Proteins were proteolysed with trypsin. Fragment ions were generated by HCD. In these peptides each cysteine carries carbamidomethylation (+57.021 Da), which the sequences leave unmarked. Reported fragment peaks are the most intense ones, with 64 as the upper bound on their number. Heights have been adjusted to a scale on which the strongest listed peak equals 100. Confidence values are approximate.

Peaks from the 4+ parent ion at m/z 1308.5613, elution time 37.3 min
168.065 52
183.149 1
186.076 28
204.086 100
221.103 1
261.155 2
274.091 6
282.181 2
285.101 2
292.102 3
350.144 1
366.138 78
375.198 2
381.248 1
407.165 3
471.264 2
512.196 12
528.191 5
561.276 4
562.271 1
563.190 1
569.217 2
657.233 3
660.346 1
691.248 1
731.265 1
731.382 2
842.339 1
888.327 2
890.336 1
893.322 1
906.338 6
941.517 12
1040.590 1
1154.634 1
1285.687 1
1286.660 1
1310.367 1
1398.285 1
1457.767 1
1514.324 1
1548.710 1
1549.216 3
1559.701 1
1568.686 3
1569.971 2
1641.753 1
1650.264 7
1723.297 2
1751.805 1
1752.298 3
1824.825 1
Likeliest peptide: M[+15.9949]HYDQSQPPYYNVTAMNVPIAVWNGGK, glycosylated (about 2134 Da of glycan, composition uncertain), taking the precursor as the M+1 isotope peak, very likely
Precursor neutral mass: 5230.216 Da
Peak identities:
168.065 52 HexNAc-2H2O
183.149 1 n/a
186.076 28 HexNAc-H2O
204.086 100 HexNAc
221.103 1 b2-CH4SO
261.155 2 y3
274.091 6 n/a
282.181 2 PIA internal
285.101 2 b2
292.102 3 n/a
350.144 1 n/a
366.138 78 HexHexNAc
375.198 2 y4
381.248 1 VPIA internal
407.165 3 n/a
471.264 2 y9++
512.196 12 HexHexNAcFuc
528.191 5 Hex2HexNAc
561.276 4 y5
562.271 1 n/a
563.190 1 b4
569.217 2 n/a
657.233 3 n/a
660.346 1 y6
691.248 1 b5
731.265 1 n/a
731.382 2 y7
842.339 1 b7-CH4SO
888.327 2 b7-H2O
890.336 1 n/a
893.322 1 n/a
906.338 6 b7
941.517 12 y9
1040.590 1 y10
1154.634 1 y11
1285.687 1 n/a
1286.660 1 n/a
1310.367 1 n/a
1398.285 1 n/a
1457.767 1 y14
1514.324 1 n/a
1548.710 1 Y0++
1549.216 3 Y0++ iso1
1559.701 1 n/a
1568.686 3 n/a
1569.971 2 n/a
1641.753 1 n/a
1650.264 7 Y1++
1723.297 2 Y1+Fuc++
1751.805 1 Y2++
1752.298 3 Y2++ iso1
1824.825 1 Y2+Fuc++